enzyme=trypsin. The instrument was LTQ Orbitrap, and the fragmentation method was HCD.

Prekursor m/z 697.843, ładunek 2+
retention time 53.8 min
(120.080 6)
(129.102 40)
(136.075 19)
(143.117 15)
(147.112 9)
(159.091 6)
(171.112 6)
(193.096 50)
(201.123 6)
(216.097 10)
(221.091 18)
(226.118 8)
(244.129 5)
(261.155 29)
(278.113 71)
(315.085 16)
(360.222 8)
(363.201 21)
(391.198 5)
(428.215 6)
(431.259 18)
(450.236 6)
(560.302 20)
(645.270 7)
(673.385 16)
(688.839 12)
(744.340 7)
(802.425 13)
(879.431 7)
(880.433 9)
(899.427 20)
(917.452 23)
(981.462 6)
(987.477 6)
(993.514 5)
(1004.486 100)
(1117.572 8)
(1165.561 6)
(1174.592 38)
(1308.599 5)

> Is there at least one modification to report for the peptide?
None.

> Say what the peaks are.
147.112 (y1), 261.155 (y2), 360.222 (y3), 431.259 (y4), 560.302 (y5), 673.385 (y6), 802.425 (y7), 917.452 (y8), 1004.486 (y9), 1117.572 (y10), 1174.592 (y11), 221.091 (b2), 278.113 (b3), 391.198 (b4), 129.102 (y1-H2O), 244.129 (y2-NH3), 193.096 (a2), 363.201 (a4), 688.839 (precursor-H2O^2+), 143.117 (int GL-CO), 171.112 (int GL), 201.123 (int LS), 136.075 (imm Y)

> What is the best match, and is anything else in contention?
GYGLSDEIEAVNK (0.99)

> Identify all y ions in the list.
y1, y2, y3, y4, y5, y6, y7, y8, y9, y10 and y11.

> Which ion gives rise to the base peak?
Identity of m/z 1004.486: y9 - the last 9 residues (SDEIEAVNK), charge 1+.

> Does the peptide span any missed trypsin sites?
No missed sites.